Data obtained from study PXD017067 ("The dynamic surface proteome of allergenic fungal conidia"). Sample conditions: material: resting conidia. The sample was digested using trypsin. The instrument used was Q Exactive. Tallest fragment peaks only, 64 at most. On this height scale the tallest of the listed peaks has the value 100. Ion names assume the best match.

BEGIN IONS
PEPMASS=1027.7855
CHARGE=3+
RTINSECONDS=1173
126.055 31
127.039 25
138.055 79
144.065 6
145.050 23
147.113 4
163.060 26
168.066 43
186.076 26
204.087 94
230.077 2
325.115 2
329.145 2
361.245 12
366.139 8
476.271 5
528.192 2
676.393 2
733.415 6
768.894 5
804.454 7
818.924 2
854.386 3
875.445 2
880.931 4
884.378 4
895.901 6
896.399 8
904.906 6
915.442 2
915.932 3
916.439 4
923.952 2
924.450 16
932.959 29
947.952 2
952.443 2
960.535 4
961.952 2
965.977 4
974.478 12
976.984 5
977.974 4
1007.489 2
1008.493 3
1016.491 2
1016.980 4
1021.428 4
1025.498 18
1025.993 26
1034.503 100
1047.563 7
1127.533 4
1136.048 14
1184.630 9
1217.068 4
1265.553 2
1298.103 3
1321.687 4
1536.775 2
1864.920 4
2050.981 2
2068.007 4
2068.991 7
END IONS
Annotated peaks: y1 = 147.113, y3 = 361.245, y4 = 476.271, y6 = 676.393, y7 = 733.415, y8 = 804.454, y10 = 960.535, y11 = 1047.563, y12 = 1184.630, y13 = 1321.687, y15 = 1536.775, y15 2+ = 768.894, y17 2+ = 875.445, b2 = 230.077, b3 = 329.145, oxonium HexNAc fragment = 138.055, oxonium HexNAc fragment = 144.065, oxonium HexNAc-2H2O = 168.066, oxonium HexNAc-H2O = 186.076, oxonium HexNAc = 204.087, oxonium HexHexNAc = 366.139, oxonium Hex2HexNAc = 528.192, Y0 2+ = 932.959, Y1 2+ = 1034.503, Y2 2+ = 1136.048, Y3 2+ = 1217.068, Y4 2+ = 1298.103, Y0 = 1864.920, Y1 = 2068.007
Proposed sequence: DN[Glycan:HexNAc2Hex5]VTNHHSGVAGSLDTIK
Est. probability: 0.90
Modified residues: an N-glycan of composition HexNAc2Hex5 on N2
Elemental formula: C123H201N27O64
Calculated monoisotopic mass: 3080.3304 Da
Error: +1.4 ppm
Explained intensity: 64%
Order not fixed by the main ion series: T4-N5, G9-V10, S13-L14, T16-I17